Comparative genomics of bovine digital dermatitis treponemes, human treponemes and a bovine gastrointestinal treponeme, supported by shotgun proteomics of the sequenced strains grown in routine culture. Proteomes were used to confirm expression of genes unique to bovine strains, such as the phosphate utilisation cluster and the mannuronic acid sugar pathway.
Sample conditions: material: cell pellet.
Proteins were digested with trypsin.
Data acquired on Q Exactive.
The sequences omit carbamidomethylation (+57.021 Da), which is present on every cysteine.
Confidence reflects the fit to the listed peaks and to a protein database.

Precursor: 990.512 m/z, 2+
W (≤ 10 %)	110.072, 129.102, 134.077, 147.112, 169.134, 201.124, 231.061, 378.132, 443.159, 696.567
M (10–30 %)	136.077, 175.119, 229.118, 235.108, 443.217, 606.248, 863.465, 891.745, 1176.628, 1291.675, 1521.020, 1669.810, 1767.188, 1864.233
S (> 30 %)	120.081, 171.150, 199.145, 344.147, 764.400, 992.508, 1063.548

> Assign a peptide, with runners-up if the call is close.
VVIDDFDLAEVNLQSFR (confidence 0.99)

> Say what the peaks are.
- F immonium, 120.08
- a2, 171.15
- y1, 175.12
- b2, 199.15
- internal ID-CO, 201.12
- internal ID, 229.12
- internal DD, 231.06
- internal SF, 235.11
- y6, 764.40
- y7, 863.47
- y8, 992.51
- y9, 1063.55
- y10, 1176.63
- y11, 1291.68